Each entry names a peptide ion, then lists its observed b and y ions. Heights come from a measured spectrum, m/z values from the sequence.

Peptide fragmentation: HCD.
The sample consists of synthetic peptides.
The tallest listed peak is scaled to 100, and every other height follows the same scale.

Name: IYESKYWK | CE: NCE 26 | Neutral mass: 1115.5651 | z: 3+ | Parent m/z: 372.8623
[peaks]
840.425, 36% y6
711.382, 85% y5
624.350, 8% y4
502.248, 100% y7^2+
496.255, 33% y3
420.716, 10% y6^2+
356.195, 15% y5^2+
333.192, 22% y2
312.679, 2% y4^2+
277.155, 5% b2
147.113, 24% y1
//

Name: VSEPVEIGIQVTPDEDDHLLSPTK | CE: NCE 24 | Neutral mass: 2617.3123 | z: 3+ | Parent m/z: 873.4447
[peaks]
1960.913, 2% b18
1694.823, 5% y15
1566.765, 11% y14
1467.696, 20% y13
1366.649, 69% y12
1269.596, 3% y11
1260.129, 8% y23^2+
1252.678, 3% b12
1216.613, 8% y22^2+
1154.569, 11% y10
1152.092, 82% y21^2+
1151.631, 3% b11
1137.560, 5% b21^2+
1103.566, 14% y20^2+
1054.031, 32% y19^2+
1052.562, 8% b10
989.510, 51% y18^2+
932.968, 100% y17^2+
910.499, 3% y8
904.457, 14% y16^2+
847.915, 29% y15^2+
811.420, 25% b8
795.472, 6% y7
783.886, 18% y14^2+
754.398, 18% b7
734.352, 38% y13^2+
683.828, 55% y12^2+
641.314, 15% b6
577.788, 5% y10^2+
545.329, 5% y5
513.267, 3% y9^2+
512.271, 9% b5
455.753, 3% y8^2+
432.245, 12% y4
413.203, 9% b4
398.240, 9% y7^2+
345.213, 14% y3
316.150, 9% b3
187.108, 15% b2
147.113, 6% y1
//

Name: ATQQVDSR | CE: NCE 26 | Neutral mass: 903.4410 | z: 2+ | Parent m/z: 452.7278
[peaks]
833.411, 2% y7
732.363, 77% y6
643.305, 1% b6
604.305, 100% y5
528.278, 5% b5
476.246, 58% y4
429.209, 8% b4
417.209, 28% y7^2+
377.178, 49% y3
366.685, 38% y6^2+
302.656, 1% y5^2+
301.151, 4% b3
262.151, 68% y2
238.627, 2% y4^2+
175.119, 9% y1
173.092, 33% b2
//

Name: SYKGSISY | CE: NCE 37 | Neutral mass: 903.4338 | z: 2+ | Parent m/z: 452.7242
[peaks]
723.367, 3% b7
654.346, 8% y6
636.335, 12% b6
523.251, 18% b5
436.219, 8% b4
379.198, 3% b3
269.113, 37% y2
251.103, 12% b2
182.081, 100% y1
//

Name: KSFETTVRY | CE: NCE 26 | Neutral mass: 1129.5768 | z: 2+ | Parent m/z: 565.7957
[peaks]
1002.489, 100% y8
915.457, 48% y7
793.409, 2% b7
768.389, 18% y6
639.346, 22% y5
593.293, 2% b5
538.298, 7% y4
492.245, 5% b4
475.259, 11% b8^2+
437.251, 3% y3
363.203, 3% b3
338.182, 3% y2
216.134, 10% b2
182.081, 1% y1
//

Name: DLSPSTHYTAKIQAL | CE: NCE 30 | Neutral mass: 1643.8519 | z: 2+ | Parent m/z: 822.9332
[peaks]
1329.716, 14% y12
1314.669, 10% b12
1201.585, 22% b11
1145.631, 8% y10
1073.490, 27% b10
1044.584, 27% y9
1002.453, 18% b9
907.525, 24% y8
901.405, 14% b8
765.420, 16% y14^2+
757.386, 22% b14^2+
744.461, 16% y7
738.342, 16% b7
721.867, 31% b13^2+
708.878, 41% y13^2+
665.362, 100% y12^2+
657.838, 14% b12^2+
601.296, 10% b11^2+
572.377, 10% y5
522.795, 16% y9^2+
444.282, 12% y4
331.198, 22% y3
316.150, 24% b3
229.118, 43% b2
203.139, 10% y2
132.102, 14% y1
//

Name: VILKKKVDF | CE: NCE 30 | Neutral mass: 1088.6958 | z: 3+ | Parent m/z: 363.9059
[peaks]
877.551, 17% y7
764.466, 70% y6
710.529, 7% b6
636.372, 67% y5
508.277, 25% y4
495.821, 83% y8^2+
462.816, 2% b8^2+
439.279, 100% y7^2+
382.737, 37% y6^2+
355.768, 3% b6^2+
281.113, 21% y2
213.160, 14% b2
166.086, 34% y1
//

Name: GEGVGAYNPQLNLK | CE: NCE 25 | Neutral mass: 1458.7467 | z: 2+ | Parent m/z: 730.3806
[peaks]
1313.648, 2% b13
1273.690, 4% y12
1216.668, 1% y11
1200.564, 2% b12
1117.600, 100% y10
1086.521, 4% b11
1060.579, 18% y9
989.541, 52% y8
973.437, 2% b10
826.478, 44% y7
748.326, 9% b8
712.435, 79% y6
701.870, 1% y13^2+
637.349, 20% y12^2+
634.283, 9% b7
615.382, 3% y5
608.838, 12% y11^2+
559.304, 6% y10^2+
495.274, 2% y8^2+
487.324, 11% y4
471.220, 14% b6
400.183, 5% b5
374.240, 20% y3
343.161, 33% b4
260.197, 9% y2
244.093, 44% b3
187.071, 16% b2
147.113, 8% y1
//

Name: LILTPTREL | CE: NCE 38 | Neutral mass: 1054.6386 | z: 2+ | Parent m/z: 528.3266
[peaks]
942.562, 6% y8
829.478, 100% y7
716.394, 58% y6
615.346, 100% y5
518.293, 10% y4
441.307, 2% b4
417.246, 4% y3
358.701, 1% y6^2+
340.259, 4% b3
308.177, 20% y5^2+
227.175, 60% b2
//